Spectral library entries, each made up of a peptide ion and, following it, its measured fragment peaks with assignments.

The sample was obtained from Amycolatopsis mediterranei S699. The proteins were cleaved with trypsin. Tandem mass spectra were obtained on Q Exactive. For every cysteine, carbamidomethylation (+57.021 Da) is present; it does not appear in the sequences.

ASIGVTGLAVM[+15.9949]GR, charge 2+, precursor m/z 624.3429
m/z:110.072 i:8
m/z:129.066 i:27
m/z:129.102 i:31
m/z:130.064 i:12
m/z:132.081 i:19
m/z:136.076 i:13
m/z:147.113 i:10
m/z:159.076 i:19 id:b2+
m/z:159.091 i:12
m/z:171.113 i:9
m/z:173.128 i:11
m/z:175.119 i:18 id:y1+
m/z:187.087 i:25
m/z:200.139 i:8
m/z:201.123 i:12
m/z:208.153 i:11
m/z:240.134 i:9 id:int(SIG-H2O)
m/z:242.112 i:14
m/z:246.156 i:7
m/z:254.149 i:19 id:b3-H2O+
m/z:258.146 i:17 id:int(SIG)
m/z:260.139 i:85
m/z:272.160 i:53 id:b3+
m/z:276.156 i:9
m/z:288.133 i:57
m/z:297.155 i:11
m/z:315.168 i:9 id:int(GVTG)
m/z:329.181 i:29 id:b4+
m/z:359.171 i:20
m/z:379.176 i:8 id:y3+
m/z:391.218 i:19
m/z:400.254 i:11
m/z:439.745 i:38
m/z:462.256 i:14
m/z:478.246 i:10 id:y4+
m/z:485.281 i:9 id:y5-CH4SO+
m/z:533.289 i:13
m/z:539.301 i:8
m/z:547.272 i:11
m/z:549.281 i:24 id:y5+
m/z:605.250 i:8
m/z:644.365 i:10
m/z:655.386 i:26 id:y7-CH4SO+
m/z:656.378 i:20
m/z:662.353 i:16
m/z:682.333 i:12
m/z:719.386 i:37 id:y7+
m/z:753.367 i:12
m/z:756.434 i:56 id:y8-CH4SO+
m/z:768.311 i:10
m/z:776.379 i:27
m/z:781.427 i:9
m/z:820.432 i:73 id:y8+
m/z:823.353 i:12
m/z:855.494 i:8
m/z:878.483 i:100
m/z:889.464 i:21
m/z:912.525 i:30 id:y10-CH4SO+
m/z:919.495 i:8 id:y9+
m/z:936.435 i:10
m/z:960.496 i:72
m/z:976.518 i:29 id:y10+
m/z:977.536 i:24
m/z:1049.521 i:10
Probability correct: 99%

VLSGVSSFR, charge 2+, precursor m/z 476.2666
m/z:70.066 i:8
m/z:72.081 i:50 id:immonium V
m/z:74.060 i:2
m/z:84.045 i:3
m/z:84.081 i:4
m/z:86.097 i:62 id:immonium L/I
m/z:87.056 i:4
m/z:101.071 i:3
m/z:102.055 i:1
m/z:110.071 i:5
m/z:112.087 i:2 id:immonium R-NH3
m/z:120.081 i:36 id:immonium F
m/z:128.107 i:2
m/z:129.102 i:6
m/z:136.075 i:6
m/z:143.117 i:3
m/z:147.112 i:2
m/z:158.092 i:2 id:y1-NH3+
m/z:173.128 i:71 id:int(LS-CO)
m/z:175.119 i:16 id:y1+
m/z:176.107 i:2
m/z:178.053 i:2
m/z:185.165 i:55 id:a2+
m/z:199.180 i:2
m/z:201.123 i:20 id:int(LS)
m/z:207.792 i:4
m/z:210.026 i:1
m/z:213.160 i:18 id:b2+
m/z:221.128 i:4
m/z:233.165 i:2
m/z:244.130 i:1 id:int(SGV)
m/z:249.123 i:4
m/z:254.161 i:2
m/z:255.144 i:4
m/z:272.171 i:100
m/z:276.166 i:2
m/z:305.160 i:1 id:y2-NH3+
m/z:361.198 i:7
m/z:409.218 i:3 id:y3+
m/z:417.726 i:2 id:y8-H2O++
m/z:461.164 i:1
m/z:479.176 i:2
m/z:496.251 i:14 id:y4+
m/z:502.224 i:3
m/z:506.260 i:2
m/z:559.279 i:3
m/z:595.323 i:3 id:y5+
m/z:603.272 i:9
m/z:652.339 i:14 id:y6+
m/z:709.364 i:2
m/z:721.359 i:3 id:y7-H2O+
m/z:722.352 i:2 id:y7-NH3+
m/z:739.372 i:79 id:y7+
m/z:749.354 i:5
m/z:750.341 i:15
m/z:852.458 i:7 id:y8+
Probability correct: 99%

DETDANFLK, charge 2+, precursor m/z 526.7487
m/z:74.061 i:16 id:immonium T
m/z:84.045 i:21 id:immonium E-H2O
m/z:84.081 i:16 id:immonium K-NH3
m/z:86.097 i:89 id:immonium L/I
m/z:87.056 i:4 id:immonium N
m/z:88.040 i:18 id:a1+
m/z:101.071 i:7
m/z:102.055 i:24 id:immonium E
m/z:110.071 i:13
m/z:120.081 i:30 id:immonium F
m/z:129.102 i:19 id:y1-H2O+
m/z:130.086 i:12 id:y1-NH3+
m/z:136.075 i:14
m/z:143.118 i:15
m/z:145.097 i:4
m/z:147.112 i:25 id:y1+
m/z:155.082 i:4
m/z:157.133 i:20
m/z:158.092 i:3
m/z:167.093 i:7
m/z:171.112 i:10
m/z:173.128 i:44
m/z:175.119 i:23
m/z:181.060 i:31
m/z:185.128 i:16
m/z:185.165 i:3
m/z:197.129 i:4
m/z:199.071 i:17
m/z:200.102 i:4
m/z:201.123 i:12
m/z:208.407 i:11
m/z:217.082 i:100 id:a2+
m/z:217.106 i:3
m/z:233.164 i:4
m/z:245.077 i:48 id:b2+
m/z:260.196 i:14 id:y2+
m/z:271.140 i:4
m/z:301.112 i:8 id:int(DAN)
m/z:329.191 i:6
m/z:333.154 i:6 id:int(ANF)
m/z:334.690 i:11
m/z:402.163 i:6 id:int(TDAN)
m/z:407.267 i:12 id:y3+
m/z:442.275 i:9
m/z:448.183 i:6 id:int(DANF)
m/z:474.270 i:33
m/z:521.229 i:3
m/z:521.308 i:9 id:y4+
m/z:532.200 i:6
m/z:549.229 i:7
m/z:551.293 i:3
m/z:591.272 i:3
m/z:592.347 i:29 id:y5+
m/z:668.374 i:34
m/z:674.362 i:7
m/z:707.373 i:33 id:y6+
m/z:708.368 i:7
m/z:730.390 i:13
m/z:768.353 i:11
m/z:796.422 i:9
m/z:808.419 i:57 id:y7+
m/z:852.406 i:8
m/z:867.474 i:13
m/z:881.429 i:7
Probability correct: 99%

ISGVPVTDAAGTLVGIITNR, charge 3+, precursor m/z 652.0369
m/z:169.133 i:11 id:int(VP-CO)
m/z:173.129 i:9 id:a2+
m/z:175.119 i:10 id:y1+
m/z:178.054 i:8
m/z:185.166 i:3
m/z:197.128 i:3 id:int(VP)
m/z:201.124 i:11 id:b2+
m/z:207.800 i:4
m/z:207.824 i:11
m/z:215.138 i:2 id:int(TL)
m/z:216.134 i:3
m/z:222.362 i:2
m/z:240.134 i:23 id:b3-H2O+
m/z:254.152 i:3 id:int(GVP)
m/z:258.144 i:17 id:b3+
m/z:270.180 i:2 id:int(LVG)
m/z:289.162 i:5 id:y2+
m/z:298.178 i:4 id:int(PVT)
m/z:329.218 i:37 id:a4+
m/z:357.212 i:20 id:b4+
m/z:390.208 i:20 id:y3+
m/z:413.200 i:14 id:int(PVTD)
m/z:484.241 i:4 id:int(PVTDA)
m/z:503.293 i:37 id:y4+
m/z:555.271 i:3
m/z:612.296 i:5
m/z:616.375 i:17 id:y5+
m/z:673.398 i:100 id:y6+
m/z:695.332 i:17
m/z:713.344 i:3
m/z:772.467 i:44 id:y7+
m/z:781.929 i:3
m/z:790.944 i:3
m/z:808.417 i:10
m/z:840.452 i:3 id:b9+
m/z:885.543 i:4 id:y8+
m/z:1043.614 i:8 id:y10+
m/z:1051.539 i:11 id:b12-H2O+
m/z:1069.547 i:4 id:b12+
m/z:1165.616 i:3
m/z:1183.641 i:3
m/z:1384.731 i:3 id:y14-NH3+
Probability correct: 99%